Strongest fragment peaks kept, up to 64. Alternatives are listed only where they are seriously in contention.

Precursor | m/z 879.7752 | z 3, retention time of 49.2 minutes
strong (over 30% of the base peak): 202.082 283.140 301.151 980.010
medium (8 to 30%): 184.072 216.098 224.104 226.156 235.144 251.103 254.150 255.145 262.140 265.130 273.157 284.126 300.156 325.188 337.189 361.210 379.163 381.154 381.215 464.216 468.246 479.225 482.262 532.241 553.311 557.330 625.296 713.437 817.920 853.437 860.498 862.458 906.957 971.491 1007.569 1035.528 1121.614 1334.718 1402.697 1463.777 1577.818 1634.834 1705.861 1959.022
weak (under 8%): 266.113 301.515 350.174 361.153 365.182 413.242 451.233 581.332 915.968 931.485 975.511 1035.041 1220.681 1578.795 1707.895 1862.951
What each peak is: 262.14 is y2 +DK, 361.21 is y3 +V, 557.33 is y5 +PV, 713.44 is y6 +R, 860.50 is y7 +F, 1007.57 is y8 +F, 1121.61 is y9 +N, 1220.68 is y10 +V, 1334.72 is y11 +N, 1463.78 is y12 +E, 1577.82 is y13 +N, 1634.83 is y14 +G, 817.92 is y14++, 1705.86 is y15 +A, 853.44 is y15++, 931.49 is y17++ +GV, 1959.02 is y18 +P, 980.01 is y18++, 202.08 is b2 +NS, 301.15 is b3 +V, 464.22 is b4 +Y, 971.49 is y18-NH3++, 1035.04 is y19-H2O++, 1035.53 is y19-NH3++, 184.07 is b2-H2O, 283.14 is b3-H2O, 284.13 is b3-NH3, 273.16 is a3, 216.10 is int SQ, 251.10 is int YS, 254.15 is int PGV, 325.19 is int PGVA, 350.17 is int SVY, 361.15 is int YSQ-H2O, 379.16 is int YSQ
Candidates: {"NSVYSQPGVAGNENVNFFRPVVDK": 0.99}
PTMs: none; Chemical formula: C117H177N33O37; Monoisotopic mass: 2636.2983 Da; Share of listed intensity explained: 71%; Backbone bonds with an ion: 18 of 23

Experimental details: The sample is from Streptomyces peucetius subsp. caesius. The industrial Streptomyces peucetius strain G001 was engineered with aclarubicin and rhodomycin pathway genes and a dnrS deletion to produce N,N-dimethylated anthracyclines. Label-free quantitative proteomics of the engineered strain MAG304, grown in E1 medium and harvested after 2, 3 or 4 days, was used to check whether the P450 DoxA is abundant enough. The proteins were cleaved with trypsin. The fragmentation method was HCD, and the measurements were made on Q Exactive HF.